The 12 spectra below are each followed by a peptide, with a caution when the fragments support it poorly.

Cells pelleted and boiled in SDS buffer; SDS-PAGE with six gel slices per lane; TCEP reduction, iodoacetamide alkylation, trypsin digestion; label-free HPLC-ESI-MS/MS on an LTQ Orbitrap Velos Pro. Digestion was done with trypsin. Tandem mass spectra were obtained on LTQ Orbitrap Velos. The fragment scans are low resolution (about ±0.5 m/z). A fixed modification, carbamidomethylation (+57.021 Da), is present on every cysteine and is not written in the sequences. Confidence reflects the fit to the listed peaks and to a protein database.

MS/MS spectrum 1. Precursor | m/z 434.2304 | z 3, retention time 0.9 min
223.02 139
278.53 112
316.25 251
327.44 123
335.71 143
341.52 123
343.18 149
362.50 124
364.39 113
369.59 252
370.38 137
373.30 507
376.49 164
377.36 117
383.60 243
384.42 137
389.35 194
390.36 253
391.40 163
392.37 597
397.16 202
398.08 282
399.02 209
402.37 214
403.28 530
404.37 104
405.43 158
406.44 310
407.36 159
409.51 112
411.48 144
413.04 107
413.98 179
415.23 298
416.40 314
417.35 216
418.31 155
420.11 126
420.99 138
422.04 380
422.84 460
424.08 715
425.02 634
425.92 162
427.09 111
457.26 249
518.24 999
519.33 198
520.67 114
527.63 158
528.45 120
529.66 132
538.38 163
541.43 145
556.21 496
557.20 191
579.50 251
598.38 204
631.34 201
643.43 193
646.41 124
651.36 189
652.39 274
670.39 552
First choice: LETIVNLDNNR - 0.99
Bonds covered: 5 of 10
Fragment annotation:
223.02 139 ?
278.53 112 ?
316.25 251 y5^2+ or a3
327.44 123 ?
335.71 143 b6^2+
341.52 123 ?
343.18 149 ?
362.50 124 ?
364.39 113 ?
369.59 252 ?
370.38 137 ?
373.30 507 y6^2+
376.49 164 ?
377.36 117 ?
383.60 243 ?
384.42 137 ?
389.35 194 ?
390.36 253 ?
391.40 163 ?
392.37 597 b7^2+
397.16 202 ?
398.08 282 ?
399.02 209 ?
402.37 214 ?
403.28 530 y3
404.37 104 y3 isotope
405.43 158 ?
406.44 310 ?
407.36 159 ?
409.51 112 ?
411.48 144 ?
413.04 107 ?
413.98 179 ?
415.23 298 ?
416.40 314 ?
417.35 216 ?
418.31 155 ?
420.11 126 ?
420.99 138 ?
422.04 380 ?
422.84 460 y7^2+
424.08 715 ?
425.02 634 ?
425.92 162 ?
427.09 111 ?
457.26 249 b4
518.24 999 y4
519.33 198 y4 isotope
520.67 114 ?
527.63 158 ?
528.45 120 ?
529.66 132 ?
538.38 163 ?
541.43 145 ?
556.21 496 b5
557.20 191 b5 isotope
579.50 251 ?
598.38 204 ?
631.34 201 y5
643.43 193 ?
646.41 124 ?
651.36 189 ?
652.39 274 ?
670.39 552 b6

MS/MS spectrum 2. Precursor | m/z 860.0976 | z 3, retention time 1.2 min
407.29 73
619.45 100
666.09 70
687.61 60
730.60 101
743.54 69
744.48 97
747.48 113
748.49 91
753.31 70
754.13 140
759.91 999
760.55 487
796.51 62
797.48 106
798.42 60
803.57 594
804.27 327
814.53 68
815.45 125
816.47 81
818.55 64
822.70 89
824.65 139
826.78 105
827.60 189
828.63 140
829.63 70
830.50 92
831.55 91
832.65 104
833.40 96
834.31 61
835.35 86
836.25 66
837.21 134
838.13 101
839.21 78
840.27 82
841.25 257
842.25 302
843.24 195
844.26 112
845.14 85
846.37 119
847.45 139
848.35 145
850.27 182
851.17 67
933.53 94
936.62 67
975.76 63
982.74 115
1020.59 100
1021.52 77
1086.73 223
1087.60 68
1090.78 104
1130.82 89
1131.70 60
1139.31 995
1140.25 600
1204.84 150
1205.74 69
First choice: VAMPSEYNKVEYFSSVKPDLFK - 0.99
Bonds covered: 11 of 21
Fragment annotation:
407.29 73 y3
619.45 100 y5
666.09 70 y11^2+
687.61 60 ?
730.60 101 y12^2+
743.54 69 ?
744.48 97 ?
747.48 113 y6
748.49 91 ?
753.31 70 ?
754.13 140 ?
759.91 999 y19^3+
760.55 487 ?
796.51 62 ?
797.48 106 ?
798.42 60 ?
803.57 594 y20^3+
804.27 327 ?
814.53 68 b14-18^2+
815.45 125 ?
816.47 81 ?
818.55 64 ?
822.70 89 ?
824.65 139 ?
826.78 105 ?
827.60 189 ?
828.63 140 ?
829.63 70 ?
830.50 92 ?
831.55 91 ?
832.65 104 ?
833.40 96 ?
834.31 61 ?
835.35 86 ?
836.25 66 ?
837.21 134 ?
838.13 101 ?
839.21 78 ?
840.27 82 ?
841.25 257 ?
842.25 302 ?
843.24 195 ?
844.26 112 ?
845.14 85 ?
846.37 119 y7
847.45 139 ?
848.35 145 ?
850.27 182 ?
851.17 67 ?
933.53 94 y8
936.62 67 ?
975.76 63 ?
982.74 115 y16^2+
1020.59 100 y9 or b9
1021.52 77 ?
1086.73 223 b19^2+
1087.60 68 ?
1090.78 104 y18^2+
1130.82 89 ?
1131.70 60 ?
1139.31 995 y19^2+
1140.25 600 ?
1204.84 150 y20^2+
1205.74 69 ?

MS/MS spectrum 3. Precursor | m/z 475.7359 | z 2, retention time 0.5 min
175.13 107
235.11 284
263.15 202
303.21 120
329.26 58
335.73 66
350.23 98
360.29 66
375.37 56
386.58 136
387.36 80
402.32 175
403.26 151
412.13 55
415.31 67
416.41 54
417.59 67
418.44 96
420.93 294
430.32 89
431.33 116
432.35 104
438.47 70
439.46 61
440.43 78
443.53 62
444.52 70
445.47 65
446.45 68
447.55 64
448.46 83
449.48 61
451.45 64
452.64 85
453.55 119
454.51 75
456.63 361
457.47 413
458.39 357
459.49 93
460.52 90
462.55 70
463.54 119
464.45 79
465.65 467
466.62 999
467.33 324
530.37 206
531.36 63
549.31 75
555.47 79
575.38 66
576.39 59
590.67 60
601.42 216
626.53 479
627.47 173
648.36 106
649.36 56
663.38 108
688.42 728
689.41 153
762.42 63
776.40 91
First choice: DFSAQVQR - 0.99
Bonds covered: 7 of 7
Fragment annotation:
175.13 107 y1
235.11 284 a2
263.15 202 b2
303.21 120 y2
329.26 58 ?
335.73 66 ?
350.23 98 b3
360.29 66 ?
375.37 56 ?
386.58 136 ?
387.36 80 ?
402.32 175 y3
403.26 151 ?
412.13 55 ?
415.31 67 ?
416.41 54 ?
417.59 67 ?
418.44 96 y7^2+
420.93 294 ?
430.32 89 ?
431.33 116 ?
432.35 104 ?
438.47 70 ?
439.46 61 ?
440.43 78 ?
443.53 62 ?
444.52 70 ?
445.47 65 ?
446.45 68 ?
447.55 64 ?
448.46 83 ?
449.48 61 ?
451.45 64 ?
452.64 85 ?
453.55 119 ?
454.51 75 ?
456.63 361 ?
457.47 413 ?
458.39 357 ?
459.49 93 ?
460.52 90 ?
462.55 70 ?
463.54 119 ?
464.45 79 ?
465.65 467 ?
466.62 999 p-18^2+
467.33 324 ?
530.37 206 y4
531.36 63 ?
549.31 75 b5
555.47 79 ?
575.38 66 ?
576.39 59 ?
590.67 60 ?
601.42 216 y5
626.53 479 ?
627.47 173 ?
648.36 106 b6
649.36 56 b6 isotope
663.38 108 ?
688.42 728 y6
689.41 153 y6 isotope
762.42 63 ?
776.40 91 b7

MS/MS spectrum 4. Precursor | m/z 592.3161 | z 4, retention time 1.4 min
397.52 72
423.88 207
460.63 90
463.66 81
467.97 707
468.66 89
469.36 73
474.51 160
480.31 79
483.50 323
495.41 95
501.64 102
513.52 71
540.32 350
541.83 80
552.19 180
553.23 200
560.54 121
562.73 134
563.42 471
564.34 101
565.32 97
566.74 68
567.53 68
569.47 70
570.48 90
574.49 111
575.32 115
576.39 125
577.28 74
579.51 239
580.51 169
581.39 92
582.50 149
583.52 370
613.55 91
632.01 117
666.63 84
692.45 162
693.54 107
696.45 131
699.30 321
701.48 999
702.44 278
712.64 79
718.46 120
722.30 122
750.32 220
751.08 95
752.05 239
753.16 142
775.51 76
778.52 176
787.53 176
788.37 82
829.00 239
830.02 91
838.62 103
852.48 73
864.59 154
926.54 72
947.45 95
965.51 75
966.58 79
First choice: VPGVLLLTATPEQLGMESHFAR - 0.90
Bonds covered: 5 of 21
Fragment annotation:
397.52 72 ?
423.88 207 ?
460.63 90 ?
463.66 81 ?
467.97 707 y8^2+ or y12^3+
468.66 89 ?
469.36 73 ?
474.51 160 ?
480.31 79 ?
483.50 323 b10^2+
495.41 95 ?
501.64 102 ?
513.52 71 ?
540.32 350 ?
541.83 80 ?
552.19 180 ?
553.23 200 ?
560.54 121 ?
562.73 134 ?
563.42 471 ?
564.34 101 ?
565.32 97 ?
566.74 68 ?
567.53 68 ?
569.47 70 ?
570.48 90 ?
574.49 111 ?
575.32 115 ?
576.39 125 ?
577.28 74 ?
579.51 239 b6
580.51 169 ?
581.39 92 ?
582.50 149 ?
583.52 370 ?
613.55 91 ?
632.01 117 ?
666.63 84 ?
692.45 162 b7
693.54 107 ?
696.45 131 ?
699.30 321 ?
701.48 999 y12^2+
702.44 278 ?
712.64 79 ?
718.46 120 ?
722.30 122 ?
750.32 220 ?
751.08 95 ?
752.05 239 y13^2+
753.16 142 ?
775.51 76 b8-18
778.52 176 ?
787.53 176 y14^2+
788.37 82 ?
829.00 239 ?
830.02 91 ?
838.62 103 ?
852.48 73 ?
864.59 154 b9
926.54 72 ?
947.45 95 ?
965.51 75 b10
966.58 79 ?

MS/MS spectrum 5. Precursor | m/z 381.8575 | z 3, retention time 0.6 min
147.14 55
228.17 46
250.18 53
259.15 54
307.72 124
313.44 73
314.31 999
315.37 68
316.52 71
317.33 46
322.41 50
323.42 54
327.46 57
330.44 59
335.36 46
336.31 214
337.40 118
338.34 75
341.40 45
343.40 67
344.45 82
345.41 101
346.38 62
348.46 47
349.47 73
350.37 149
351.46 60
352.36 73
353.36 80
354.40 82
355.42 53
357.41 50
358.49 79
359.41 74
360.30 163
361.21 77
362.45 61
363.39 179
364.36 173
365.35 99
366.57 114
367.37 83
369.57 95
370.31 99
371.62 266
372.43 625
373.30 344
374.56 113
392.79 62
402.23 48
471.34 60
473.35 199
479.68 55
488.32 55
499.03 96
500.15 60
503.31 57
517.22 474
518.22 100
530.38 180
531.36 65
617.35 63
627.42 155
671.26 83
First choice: ANDTDPGLNVK - 0.99
Bonds covered: 6 of 10
Fragment annotation:
147.14 55 y1
228.17 46 ?
250.18 53 ?
259.15 54 b5^2+
307.72 124 b6^2+
313.44 73 ?
314.31 999 y6^2+
315.37 68 ?
316.52 71 ?
317.33 46 ?
322.41 50 ?
323.42 54 ?
327.46 57 ?
330.44 59 ?
335.36 46 ?
336.31 214 b7^2+
337.40 118 ?
338.34 75 ?
341.40 45 ?
343.40 67 ?
344.45 82 ?
345.41 101 ?
346.38 62 ?
348.46 47 ?
349.47 73 ?
350.37 149 ?
351.46 60 ?
352.36 73 ?
353.36 80 ?
354.40 82 ?
355.42 53 ?
357.41 50 ?
358.49 79 ?
359.41 74 ?
360.30 163 y3
361.21 77 ?
362.45 61 ?
363.39 179 ?
364.36 173 ?
365.35 99 ?
366.57 114 ?
367.37 83 ?
369.57 95 ?
370.31 99 ?
371.62 266 y7^2+
372.43 625 ?
373.30 344 ?
374.56 113 ?
392.79 62 ?
402.23 48 b4
471.34 60 ?
473.35 199 y4
479.68 55 ?
488.32 55 ?
499.03 96 ?
500.15 60 ?
503.31 57 ?
517.22 474 b5
518.22 100 b5 isotope
530.38 180 y5
531.36 65 y5 isotope
617.35 63 ?
627.42 155 y6
671.26 83 b7

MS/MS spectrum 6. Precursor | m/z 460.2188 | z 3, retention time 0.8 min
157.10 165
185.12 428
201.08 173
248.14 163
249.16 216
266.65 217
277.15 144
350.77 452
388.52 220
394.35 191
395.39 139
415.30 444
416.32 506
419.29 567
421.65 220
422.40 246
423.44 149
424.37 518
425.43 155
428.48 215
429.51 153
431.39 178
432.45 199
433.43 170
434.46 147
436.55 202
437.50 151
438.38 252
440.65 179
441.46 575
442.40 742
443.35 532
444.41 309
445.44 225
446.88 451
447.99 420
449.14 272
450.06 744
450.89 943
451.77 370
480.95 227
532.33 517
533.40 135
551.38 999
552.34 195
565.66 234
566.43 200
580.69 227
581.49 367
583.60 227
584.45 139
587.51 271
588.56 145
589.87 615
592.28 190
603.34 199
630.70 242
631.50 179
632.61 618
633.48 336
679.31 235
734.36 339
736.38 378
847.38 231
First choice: AEYLDSPAIDER - 0.99
Bonds covered: 6 of 11
Fragment annotation:
157.10 165 y1-18
185.12 428 ?
201.08 173 b2
248.14 163 ?
249.16 216 ?
266.65 217 y4^2+
277.15 144 ?
350.77 452 y6^2+
388.52 220 ?
394.35 191 y7^2+
395.39 139 ?
415.30 444 b8-18^2+
416.32 506 ?
419.29 567 y3
421.65 220 ?
422.40 246 ?
423.44 149 ?
424.37 518 b8^2+
425.43 155 ?
428.48 215 ?
429.51 153 ?
431.39 178 ?
432.45 199 ?
433.43 170 ?
434.46 147 ?
436.55 202 ?
437.50 151 ?
438.38 252 ?
440.65 179 ?
441.46 575 ?
442.40 742 ?
443.35 532 ?
444.41 309 ?
445.44 225 ?
446.88 451 ?
447.99 420 ?
449.14 272 ?
450.06 744 ?
450.89 943 ?
451.77 370 ?
480.95 227 b9^2+
532.33 517 y4
533.40 135 y4 isotope
551.38 999 ?
552.34 195 ?
565.66 234 ?
566.43 200 ?
580.69 227 ?
581.49 367 ?
583.60 227 ?
584.45 139 ?
587.51 271 ?
588.56 145 ?
589.87 615 y10^2+
592.28 190 b5
603.34 199 y5
630.70 242 ?
631.50 179 ?
632.61 618 ?
633.48 336 ?
679.31 235 b6
734.36 339 ?
736.38 378 ?
847.38 231 b8

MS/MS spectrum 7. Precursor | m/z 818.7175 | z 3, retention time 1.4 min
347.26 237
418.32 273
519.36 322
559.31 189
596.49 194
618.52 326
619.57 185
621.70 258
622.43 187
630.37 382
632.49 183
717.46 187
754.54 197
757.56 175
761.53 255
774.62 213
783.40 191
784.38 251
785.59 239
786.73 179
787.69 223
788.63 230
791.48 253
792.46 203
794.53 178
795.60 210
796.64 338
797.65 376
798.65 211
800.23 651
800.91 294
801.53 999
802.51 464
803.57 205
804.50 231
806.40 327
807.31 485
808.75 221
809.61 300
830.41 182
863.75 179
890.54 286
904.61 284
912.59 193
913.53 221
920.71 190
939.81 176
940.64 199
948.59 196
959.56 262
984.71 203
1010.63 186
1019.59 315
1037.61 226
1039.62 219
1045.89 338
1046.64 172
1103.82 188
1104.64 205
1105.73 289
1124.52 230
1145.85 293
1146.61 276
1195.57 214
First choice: TEEQASALEQTAASM(+15.99)EELTATVK - 0.99
Bonds covered: 12 of 22
Fragment annotation:
347.26 237 y3
418.32 273 y4
519.36 322 y5
559.31 189 b5
596.49 194 ?
618.52 326 ?
619.57 185 ?
621.70 258 ?
622.43 187 ?
630.37 382 b12^2+
632.49 183 y6
717.46 187 b7
754.54 197 ?
757.56 175 ?
761.53 255 y7
774.62 213 ?
783.40 191 ?
784.38 251 ?
785.59 239 ?
786.73 179 ?
787.69 223 ?
788.63 230 ?
791.48 253 ?
792.46 203 ?
794.53 178 ?
795.60 210 ?
796.64 338 ?
797.65 376 ?
798.65 211 ?
800.23 651 ?
800.91 294 ?
801.53 999 ?
802.51 464 ?
803.57 205 ?
804.50 231 ?
806.40 327 ?
807.31 485 ?
808.75 221 ?
809.61 300 ?
830.41 182 b8
863.75 179 ?
890.54 286 y8
904.61 284 ?
912.59 193 ?
913.53 221 ?
920.71 190 ?
939.81 176 ?
940.64 199 ?
948.59 196 y18^2+
959.56 262 b9 or b18-18^2+
984.71 203 ?
1010.63 186 ?
1019.59 315 ?
1037.61 226 y9
1039.62 219 ?
1045.89 338 ?
1046.64 172 ?
1103.82 188 ?
1104.64 205 ?
1105.73 289 ?
1124.52 230 y10
1145.85 293 ?
1146.61 276 ?
1195.57 214 y11

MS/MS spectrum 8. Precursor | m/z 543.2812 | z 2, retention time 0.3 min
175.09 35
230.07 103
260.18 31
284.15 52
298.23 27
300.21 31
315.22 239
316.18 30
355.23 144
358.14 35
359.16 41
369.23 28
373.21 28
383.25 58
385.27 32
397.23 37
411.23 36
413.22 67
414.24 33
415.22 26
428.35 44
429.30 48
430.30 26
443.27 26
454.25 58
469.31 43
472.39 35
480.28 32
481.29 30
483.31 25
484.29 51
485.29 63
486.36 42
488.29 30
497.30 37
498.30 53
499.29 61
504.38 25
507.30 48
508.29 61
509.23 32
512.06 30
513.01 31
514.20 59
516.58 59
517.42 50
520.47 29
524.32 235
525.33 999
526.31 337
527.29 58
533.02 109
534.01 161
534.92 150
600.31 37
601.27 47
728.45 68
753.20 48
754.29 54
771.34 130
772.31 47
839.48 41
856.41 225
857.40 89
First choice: TQQQDGLPAK - 0.99
Bonds covered: 6 of 9
Fragment annotation:
175.09 35 ?
230.07 103 b2
260.18 31 ?
284.15 52 ?
298.23 27 ?
300.21 31 ?
315.22 239 y3
316.18 30 ?
355.23 144 ?
358.14 35 b3
359.16 41 ?
369.23 28 ?
373.21 28 ?
383.25 58 ?
385.27 32 ?
397.23 37 ?
411.23 36 y4-17
413.22 67 ?
414.24 33 ?
415.22 26 ?
428.35 44 y4
429.30 48 ?
430.30 26 ?
443.27 26 ?
454.25 58 ?
469.31 43 ?
472.39 35 ?
480.28 32 ?
481.29 30 ?
483.31 25 ?
484.29 51 ?
485.29 63 y5
486.36 42 ?
488.29 30 ?
497.30 37 ?
498.30 53 ?
499.29 61 ?
504.38 25 ?
507.30 48 ?
508.29 61 ?
509.23 32 ?
512.06 30 ?
513.01 31 ?
514.20 59 ?
516.58 59 ?
517.42 50 ?
520.47 29 ?
524.32 235 ?
525.33 999 ?
526.31 337 ?
527.29 58 ?
533.02 109 ?
534.01 161 ?
534.92 150 ?
600.31 37 y6
601.27 47 b5
728.45 68 y7
753.20 48 ?
754.29 54 b7-17
771.34 130 b7
772.31 47 b7 isotope
839.48 41 ?
856.41 225 y8
857.40 89 y8 isotope

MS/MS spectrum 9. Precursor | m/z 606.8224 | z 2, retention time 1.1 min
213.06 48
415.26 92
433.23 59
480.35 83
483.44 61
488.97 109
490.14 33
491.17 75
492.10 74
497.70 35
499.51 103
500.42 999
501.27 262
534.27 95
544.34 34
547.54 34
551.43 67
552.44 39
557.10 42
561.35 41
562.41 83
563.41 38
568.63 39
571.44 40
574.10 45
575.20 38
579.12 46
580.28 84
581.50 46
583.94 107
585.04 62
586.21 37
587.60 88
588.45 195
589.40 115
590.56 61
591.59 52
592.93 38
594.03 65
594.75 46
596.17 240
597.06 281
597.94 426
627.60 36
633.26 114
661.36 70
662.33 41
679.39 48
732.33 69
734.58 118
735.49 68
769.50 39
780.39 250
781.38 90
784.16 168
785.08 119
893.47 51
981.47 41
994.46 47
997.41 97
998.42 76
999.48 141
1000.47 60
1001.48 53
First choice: AFTIFVCNLK - 0.99
Bonds covered: 5 of 9
Fragment annotation:
213.06 48 ?
415.26 92 b4-18
433.23 59 b4
480.35 83 ?
483.44 61 ?
488.97 109 y8-18^2+
490.14 33 ?
491.17 75 ?
492.10 74 ?
497.70 35 ?
499.51 103 ?
500.42 999 ?
501.27 262 ?
534.27 95 y4
544.34 34 ?
547.54 34 ?
551.43 67 ?
552.44 39 ?
557.10 42 ?
561.35 41 ?
562.41 83 b5-18 or y9-18^2+
563.41 38 ?
568.63 39 ?
571.44 40 ?
574.10 45 ?
575.20 38 ?
579.12 46 ?
580.28 84 b5
581.50 46 ?
583.94 107 ?
585.04 62 ?
586.21 37 ?
587.60 88 ?
588.45 195 ?
589.40 115 ?
590.56 61 ?
591.59 52 ?
592.93 38 ?
594.03 65 ?
594.75 46 ?
596.17 240 ?
597.06 281 ?
597.94 426 p-18^2+
627.60 36 ?
633.26 114 y5
661.36 70 b6-18
662.33 41 ?
679.39 48 b6
732.33 69 ?
734.58 118 ?
735.49 68 ?
769.50 39 ?
780.39 250 y6
781.38 90 y6 isotope
784.16 168 ?
785.08 119 ?
893.47 51 y7
981.47 41 ?
994.46 47 y8
997.41 97 ?
998.42 76 ?
999.48 141 ?
1000.47 60 ?
1001.48 53 ?

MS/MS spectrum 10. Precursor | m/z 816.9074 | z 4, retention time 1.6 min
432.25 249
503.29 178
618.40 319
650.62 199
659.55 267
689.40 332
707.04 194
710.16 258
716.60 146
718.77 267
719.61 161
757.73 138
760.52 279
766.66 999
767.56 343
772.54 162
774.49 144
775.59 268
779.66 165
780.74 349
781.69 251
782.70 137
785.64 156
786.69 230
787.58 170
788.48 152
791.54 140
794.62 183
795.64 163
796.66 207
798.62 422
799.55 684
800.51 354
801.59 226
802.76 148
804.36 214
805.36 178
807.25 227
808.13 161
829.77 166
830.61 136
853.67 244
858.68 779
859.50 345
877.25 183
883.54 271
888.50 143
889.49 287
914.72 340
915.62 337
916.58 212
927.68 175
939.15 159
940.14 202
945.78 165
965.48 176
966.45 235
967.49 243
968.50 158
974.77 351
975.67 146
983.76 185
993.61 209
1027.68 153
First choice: APLQEPEMAPVTATISDTLPITVEAADACPR - 0.90
Bonds covered: 10 of 30
Fragment annotation:
432.25 249 y3
503.29 178 y4
618.40 319 y5
650.62 199 ?
659.55 267 ?
689.40 332 y6
707.04 194 ?
710.16 258 ?
716.60 146 ?
718.77 267 ?
719.61 161 ?
757.73 138 ?
760.52 279 y7
766.66 999 b15-18^2+
767.56 343 ?
772.54 162 ?
774.49 144 ?
775.59 268 b15^2+
779.66 165 ?
780.74 349 ?
781.69 251 ?
782.70 137 ?
785.64 156 ?
786.69 230 ?
787.58 170 ?
788.48 152 ?
791.54 140 ?
794.62 183 ?
795.64 163 ?
796.66 207 ?
798.62 422 ?
799.55 684 ?
800.51 354 ?
801.59 226 ?
802.76 148 ?
804.36 214 ?
805.36 178 ?
807.25 227 ?
808.13 161 ?
829.77 166 ?
830.61 136 ?
853.67 244 ?
858.68 779 y16^2+
859.50 345 ?
877.25 183 ?
883.54 271 ?
888.50 143 ?
889.49 287 y8
914.72 340 ?
915.62 337 ?
916.58 212 ?
927.68 175 ?
939.15 159 ?
940.14 202 ?
945.78 165 ?
965.48 176 y18^2+
966.45 235 ?
967.49 243 b9
968.50 158 b9 isotope
974.77 351 b19-18^2+
975.67 146 ?
983.76 185 b19^2+
993.61 209 ?
1027.68 153 ?

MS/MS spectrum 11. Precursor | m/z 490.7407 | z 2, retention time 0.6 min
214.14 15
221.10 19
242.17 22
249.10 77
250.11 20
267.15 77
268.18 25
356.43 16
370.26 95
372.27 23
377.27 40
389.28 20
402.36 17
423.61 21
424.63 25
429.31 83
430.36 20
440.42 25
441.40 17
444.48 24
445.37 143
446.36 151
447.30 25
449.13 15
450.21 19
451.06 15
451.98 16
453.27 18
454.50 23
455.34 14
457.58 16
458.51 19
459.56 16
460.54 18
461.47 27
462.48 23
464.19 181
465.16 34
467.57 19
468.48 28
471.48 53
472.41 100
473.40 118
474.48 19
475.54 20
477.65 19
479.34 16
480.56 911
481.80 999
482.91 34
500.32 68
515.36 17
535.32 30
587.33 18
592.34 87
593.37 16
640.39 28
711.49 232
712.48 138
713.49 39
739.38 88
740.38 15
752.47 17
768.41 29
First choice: QLFGASSDR - 0.99
Bonds covered: 5 of 8
Fragment annotation:
214.14 15 ?
221.10 19 ?
242.17 22 b2
249.10 77 ?
250.11 20 ?
267.15 77 ?
268.18 25 ?
356.43 16 ?
370.26 95 y7^2+
372.27 23 b3-17
377.27 40 y3
389.28 20 ?
402.36 17 ?
423.61 21 ?
424.63 25 ?
429.31 83 b4-17
430.36 20 b4-17 isotope
440.42 25 ?
441.40 17 ?
444.48 24 ?
445.37 143 ?
446.36 151 b4
447.30 25 ?
449.13 15 ?
450.21 19 ?
451.06 15 ?
451.98 16 ?
453.27 18 ?
454.50 23 ?
455.34 14 ?
457.58 16 ?
458.51 19 ?
459.56 16 ?
460.54 18 ?
461.47 27 ?
462.48 23 ?
464.19 181 y4
465.16 34 y4 isotope
467.57 19 ?
468.48 28 ?
471.48 53 ?
472.41 100 ?
473.40 118 ?
474.48 19 ?
475.54 20 ?
477.65 19 ?
479.34 16 ?
480.56 911 ?
481.80 999 p-18^2+
482.91 34 ?
500.32 68 b5-17
515.36 17 ?
535.32 30 y5
587.33 18 ?
592.34 87 y6
593.37 16 y6 isotope
640.39 28 ?
711.49 232 ?
712.48 138 ?
713.49 39 ?
739.38 88 y7
740.38 15 y7 isotope
752.47 17 ?
768.41 29 ?

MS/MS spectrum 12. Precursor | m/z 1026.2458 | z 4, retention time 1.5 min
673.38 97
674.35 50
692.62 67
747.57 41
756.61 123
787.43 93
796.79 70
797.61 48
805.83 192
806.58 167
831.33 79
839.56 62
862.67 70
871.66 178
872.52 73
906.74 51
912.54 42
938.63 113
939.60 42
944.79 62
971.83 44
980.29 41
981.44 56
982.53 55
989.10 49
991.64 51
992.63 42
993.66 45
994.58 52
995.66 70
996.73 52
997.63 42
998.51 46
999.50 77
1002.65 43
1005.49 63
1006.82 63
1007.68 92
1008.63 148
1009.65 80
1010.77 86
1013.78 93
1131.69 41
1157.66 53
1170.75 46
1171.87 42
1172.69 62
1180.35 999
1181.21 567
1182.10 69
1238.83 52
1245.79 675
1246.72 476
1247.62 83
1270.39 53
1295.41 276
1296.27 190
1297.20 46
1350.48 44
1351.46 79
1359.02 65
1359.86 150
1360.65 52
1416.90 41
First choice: TGDVDGKPAAGGMLLQVM(+15.99)PAQNAQAEDFDHLAM(+15.99)LTDTIK - 0.55
Fragment annotation:
673.38 97 b7 or y6-17
674.35 50 ?
692.62 67 ?
747.57 41 ?
756.61 123 b16^2+
787.43 93 ?
796.79 70 ?
797.61 48 ?
805.83 192 b17^2+
806.58 167 ?
831.33 79 ?
839.56 62 ?
862.67 70 ?
871.66 178 ?
872.52 73 ?
906.74 51 ?
912.54 42 b10
938.63 113 ?
939.60 42 ?
944.79 62 ?
971.83 44 ?
980.29 41 ?
981.44 56 ?
982.53 55 ?
989.10 49 ?
991.64 51 ?
992.63 42 ?
993.66 45 ?
994.58 52 ?
995.66 70 ?
996.73 52 ?
997.63 42 ?
998.51 46 ?
999.50 77 ?
1002.65 43 ?
1005.49 63 ?
1006.82 63 ?
1007.68 92 ?
1008.63 148 ?
1009.65 80 ?
1010.77 86 ?
1013.78 93 ?
1131.69 41 ?
1157.66 53 b13
1170.75 46 ?
1171.87 42 ?
1172.69 62 ?
1180.35 999 ?
1181.21 567 ?
1182.10 69 ?
1238.83 52 ?
1245.79 675 ?
1246.72 476 ?
1247.62 83 ?
1270.39 53 ?
1295.41 276 ?
1296.27 190 ?
1297.20 46 ?
1350.48 44 ?
1351.46 79 ?
1359.02 65 ?
1359.86 150 ?
1360.65 52 ?
1416.90 41 y25^2+